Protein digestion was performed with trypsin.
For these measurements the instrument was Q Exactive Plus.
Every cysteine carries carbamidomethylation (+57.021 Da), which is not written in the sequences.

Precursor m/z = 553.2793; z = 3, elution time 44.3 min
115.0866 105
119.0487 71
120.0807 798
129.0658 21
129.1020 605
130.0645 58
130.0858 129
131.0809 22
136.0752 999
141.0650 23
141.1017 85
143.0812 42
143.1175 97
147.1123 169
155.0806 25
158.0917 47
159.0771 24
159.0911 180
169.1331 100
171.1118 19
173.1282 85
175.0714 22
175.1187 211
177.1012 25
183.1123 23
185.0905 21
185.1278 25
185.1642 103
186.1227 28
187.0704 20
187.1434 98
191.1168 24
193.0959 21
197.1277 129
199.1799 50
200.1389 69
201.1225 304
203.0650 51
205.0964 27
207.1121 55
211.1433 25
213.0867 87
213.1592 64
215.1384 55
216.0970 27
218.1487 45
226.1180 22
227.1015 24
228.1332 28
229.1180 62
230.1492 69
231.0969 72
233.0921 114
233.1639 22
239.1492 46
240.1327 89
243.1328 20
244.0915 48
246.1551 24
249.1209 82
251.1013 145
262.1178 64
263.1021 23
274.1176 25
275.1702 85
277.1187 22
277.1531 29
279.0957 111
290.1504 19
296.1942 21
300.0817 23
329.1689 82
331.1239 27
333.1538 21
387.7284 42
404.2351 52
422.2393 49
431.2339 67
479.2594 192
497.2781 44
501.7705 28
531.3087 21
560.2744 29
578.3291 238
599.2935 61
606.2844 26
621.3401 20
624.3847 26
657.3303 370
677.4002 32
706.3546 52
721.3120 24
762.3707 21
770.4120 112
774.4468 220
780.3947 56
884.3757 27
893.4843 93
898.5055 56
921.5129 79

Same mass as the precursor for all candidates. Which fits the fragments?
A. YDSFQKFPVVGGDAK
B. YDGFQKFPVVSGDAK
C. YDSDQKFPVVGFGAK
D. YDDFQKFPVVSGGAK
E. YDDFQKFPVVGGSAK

Choice C (YDSDQKFPVVGFGAK). The counts of b and y ions that match are 3 for A, 3 for B, 13 for C, 4 for D and 3 for E.

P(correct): 99%
Identified fragments: Imm-F 120.08 | int(GA) 129.07 | y1-H2O 129.10 | y1-NH3 130.09 | Imm-Y 136.08 | y1 147.11 | int(PV-CO) 169.13 | int(DS-CO) 175.07 | int(GF-CO) 177.10 | int(PV) 197.13 | y2-H2O 200.14 | y2-NH3 201.12 | int(DS) 203.07 | int(GF) 205.10 | int(DQ-CO) 216.10 | y2 218.15 | y5^2+ 240.13 | int(DQ) 244.09 | a2 251.10 | int(GFG) 262.12 | y3 275.17 | b2 279.10 | int(PVV) 296.19 | int(SDQ) 331.12 | int(GFGA) 333.15 | y8^2+ 387.73 | y4 422.24 | y5 479.26 | y6 578.33 | y7 677.40 | y8 774.45 | b7 884.38 | y9 921.51